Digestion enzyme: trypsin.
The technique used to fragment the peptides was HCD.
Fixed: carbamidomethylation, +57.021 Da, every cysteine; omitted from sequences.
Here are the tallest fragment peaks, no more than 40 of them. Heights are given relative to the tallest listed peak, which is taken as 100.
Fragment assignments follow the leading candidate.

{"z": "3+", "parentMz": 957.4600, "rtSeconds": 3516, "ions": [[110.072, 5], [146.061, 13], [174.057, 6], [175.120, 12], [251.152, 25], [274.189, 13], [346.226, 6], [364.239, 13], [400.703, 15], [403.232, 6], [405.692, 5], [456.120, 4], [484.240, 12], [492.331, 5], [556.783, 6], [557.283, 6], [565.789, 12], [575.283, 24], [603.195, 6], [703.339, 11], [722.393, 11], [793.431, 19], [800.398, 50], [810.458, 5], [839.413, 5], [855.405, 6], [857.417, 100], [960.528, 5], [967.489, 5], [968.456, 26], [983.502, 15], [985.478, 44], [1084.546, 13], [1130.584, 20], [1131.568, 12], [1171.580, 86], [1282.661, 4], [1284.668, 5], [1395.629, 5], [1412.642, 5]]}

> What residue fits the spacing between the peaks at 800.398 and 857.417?
They sit 57.019 apart, and that matches glycine (G) (residue mass 57.021).

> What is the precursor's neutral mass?
It comes to 2869.358 Da, via (m/z − 1.00728) × 3.

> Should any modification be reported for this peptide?
No, none to report.

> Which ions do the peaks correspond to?
| m/z | ion |
|---|---|
| 110.072 | imm(H) |
| 175.120 | y1 |
| 251.152 | b2 |
| 274.189 | y2 |
| 346.226 | b3-H2O |
| 364.239 | b3 |
| 400.703 | y8++ |
| 403.232 | y3 |
| 484.240 | y10-H2O++ |
| 492.331 | b4 |
| 575.283 | y5 |
| 703.339 | y7 |
| 722.393 | b6 |
| 793.431 | b7 |
| 800.398 | y8 |
| 839.413 | y9-H2O |
| 857.417 | y9 |
| 968.456 | y10-NH3 |
| 985.478 | y10 |
| 1084.546 | y11 |
| 1171.580 | y12 |
| 1284.668 | y13 |

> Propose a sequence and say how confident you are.
HLLKDDAWFCNWISVQGPGAGDEVR, 0.90

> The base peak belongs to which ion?
m/z 857.417 = y9; the last 9 residues (GPGAGDEVR), charge 1+.

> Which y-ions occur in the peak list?
y1, y2, y3, y5, y7, y8, y9, y10, y11, y12 and y13.

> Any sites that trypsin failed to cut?
Missed after K4; count 1.

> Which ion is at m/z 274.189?
It is y2 at m/z 274.189: the last 2 residues (VR), charge 1+.